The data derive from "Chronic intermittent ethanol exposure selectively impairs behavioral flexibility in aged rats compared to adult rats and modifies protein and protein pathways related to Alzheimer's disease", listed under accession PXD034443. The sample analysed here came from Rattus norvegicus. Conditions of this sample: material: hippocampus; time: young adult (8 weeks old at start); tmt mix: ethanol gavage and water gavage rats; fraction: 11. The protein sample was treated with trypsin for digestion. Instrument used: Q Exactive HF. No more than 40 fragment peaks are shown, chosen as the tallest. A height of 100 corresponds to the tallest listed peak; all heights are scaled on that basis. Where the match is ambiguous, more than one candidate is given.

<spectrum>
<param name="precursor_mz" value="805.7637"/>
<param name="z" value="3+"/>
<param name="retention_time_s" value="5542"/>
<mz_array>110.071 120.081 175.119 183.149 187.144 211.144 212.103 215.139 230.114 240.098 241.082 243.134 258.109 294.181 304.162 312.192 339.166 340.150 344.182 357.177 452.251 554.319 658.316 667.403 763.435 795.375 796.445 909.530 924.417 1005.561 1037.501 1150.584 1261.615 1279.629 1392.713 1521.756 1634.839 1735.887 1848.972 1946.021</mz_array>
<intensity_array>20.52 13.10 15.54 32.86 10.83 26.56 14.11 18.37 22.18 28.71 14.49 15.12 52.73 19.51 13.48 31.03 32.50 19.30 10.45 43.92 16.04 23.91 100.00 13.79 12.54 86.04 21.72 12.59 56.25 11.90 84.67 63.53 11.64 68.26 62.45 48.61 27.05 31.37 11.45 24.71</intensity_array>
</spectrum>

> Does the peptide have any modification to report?
No, none.

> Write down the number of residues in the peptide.
20 residues long.

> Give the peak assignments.
y1 +R: 175.12
y2 +E: 304.16
y5 +PQE: 658.32
y6 +H: 795.38
y7 +E: 924.42
y8 +L: 1037.50
y9 +I: 1150.58
y10 +E: 1279.63
y11 +L: 1392.71
y12 +E: 1521.76
y13 +L: 1634.84
y14 +T: 1735.89
y15 +L: 1848.97
y16 +P: 1946.02
b2 +QE: 258.11
b3 +V: 357.18
y10-H2O: 1261.62
b2-H2O: 240.10
b2-NH3: 241.08
b3-H2O: 339.17
b3-NH3: 340.15
b4-H2O: 452.25
b7-H2O: 763.44
b9-H2O: 1005.56
a2: 230.11
int LP-CO: 183.15
int LT-CO: 187.14
int LP: 211.14
int LT: 215.14
int LE: 243.13
int PLT-H2O: 294.18
int PLT: 312.19
int TLE: 344.18
int PLTLE: 554.32
int PLTLEL: 667.40
Imm-H: 110.07

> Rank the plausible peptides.
1. QEVLPLTLELEILEHPQEER (confidence 0.99)

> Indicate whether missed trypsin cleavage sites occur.
No site was missed.

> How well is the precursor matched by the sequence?
The theoretical m/z is 805.7637, which gives an error of 0.0 ppm.